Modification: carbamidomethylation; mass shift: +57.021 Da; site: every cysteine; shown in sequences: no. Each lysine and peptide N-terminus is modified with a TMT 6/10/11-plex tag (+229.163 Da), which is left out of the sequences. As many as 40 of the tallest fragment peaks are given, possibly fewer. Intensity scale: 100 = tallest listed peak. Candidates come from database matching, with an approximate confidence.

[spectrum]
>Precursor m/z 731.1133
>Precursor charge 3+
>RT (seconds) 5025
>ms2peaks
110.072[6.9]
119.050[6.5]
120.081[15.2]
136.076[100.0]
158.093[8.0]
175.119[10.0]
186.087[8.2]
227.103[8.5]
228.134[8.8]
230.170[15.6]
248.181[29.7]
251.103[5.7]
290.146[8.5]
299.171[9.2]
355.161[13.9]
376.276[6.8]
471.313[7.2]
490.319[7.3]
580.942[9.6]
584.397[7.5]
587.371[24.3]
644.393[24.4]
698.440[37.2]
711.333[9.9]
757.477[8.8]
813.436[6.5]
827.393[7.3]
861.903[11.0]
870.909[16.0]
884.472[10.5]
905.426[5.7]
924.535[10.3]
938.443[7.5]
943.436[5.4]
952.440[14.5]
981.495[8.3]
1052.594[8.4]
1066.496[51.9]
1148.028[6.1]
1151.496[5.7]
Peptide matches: {"IQINPEQIGLVIGPGGK": "high"}
Formula: C94[13C]8H173N23[15N]2O27
Calculated monoisotopic mass: 2190.3142 Da
Mass error: +1.8 ppm
Matched intensity: 32%
Cleavages seen: 10 of 16
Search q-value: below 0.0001
Measured neutral mass: 2190.318 Da
Residues the ladder does not order: I1-Q2, P5-E6, I8-V11
Peak identities: 230.170 (tag ion), 299.171 (internal QIG), 355.161 (internal PEQ), 376.276 (y1), 471.313 (b2), 490.319 (y3), 584.397 (b3), 587.371 (y4), 644.393 (y5), 698.440 (b4), 757.477 (y6), 924.535 (b6), 1052.594 (b7)

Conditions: The specimen is from Synechococcus elongatus PCC 7942 = FACHB-805. Experimental condition: strain: PCC 7942. The protein sample was treated with trypsin for digestion. Data were collected on Q Exactive HF.